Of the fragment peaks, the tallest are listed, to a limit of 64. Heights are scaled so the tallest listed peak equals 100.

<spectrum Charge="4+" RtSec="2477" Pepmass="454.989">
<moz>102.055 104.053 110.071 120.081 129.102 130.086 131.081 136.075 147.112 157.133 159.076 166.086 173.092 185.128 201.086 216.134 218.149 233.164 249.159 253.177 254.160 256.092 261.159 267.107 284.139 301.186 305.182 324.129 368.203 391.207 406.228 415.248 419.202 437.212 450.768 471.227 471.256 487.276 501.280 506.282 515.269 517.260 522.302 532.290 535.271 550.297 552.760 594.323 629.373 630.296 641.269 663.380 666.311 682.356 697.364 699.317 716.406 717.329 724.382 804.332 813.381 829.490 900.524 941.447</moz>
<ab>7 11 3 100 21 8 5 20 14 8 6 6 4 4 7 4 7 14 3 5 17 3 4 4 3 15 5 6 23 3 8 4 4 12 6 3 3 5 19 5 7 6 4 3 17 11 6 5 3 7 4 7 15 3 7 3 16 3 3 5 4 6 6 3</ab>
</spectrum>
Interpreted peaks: {"imm F": 120.08, "b3": 368.20, "y1-H2O": 129.10, "y4": 501.28, "b2": 254.16, "y6": 716.41, "y1": 147.11, "int(AL-CO)": 157.13, "y1-NH3": 130.09, "b5": 630.30, "imm E": 102.06, "int(AE)": 201.09, "y2": 218.15, "b4": 515.27, "y8++": 450.77, "y7": 829.49, "y8": 900.52, "int(SA)": 159.08, "int(SA-CO)": 131.08, "y9-H2O++": 506.28, "y11++": 594.32, "a4": 487.28, "int(SK)": 216.13, "int(AE-CO)": 173.09, "y7++": 415.25, "int(AL)": 185.13, "int(PW)": 284.14, "y5": 629.37, "b6": 717.33, "b6-H2O": 699.32}
Peptide matches:
- RPNFDSAEALSKPWAK, confident, 99%
Molecular formula: C82H125N23O24
Protein: Uncharacterized protein LOC116287357 (LOC116287357, A0A6P8H0D8)
Location: 21-36
Neutral mass: 1815.927 Da

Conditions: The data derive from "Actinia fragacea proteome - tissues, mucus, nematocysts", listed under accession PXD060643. The biological source of the sample is Actinia fragacea. The sample: material: nematocysts; extract: SDT buffer protein extract, trypsin digest. The protein sample was treated with trypsin for digestion. Data acquired on Q Exactive HF.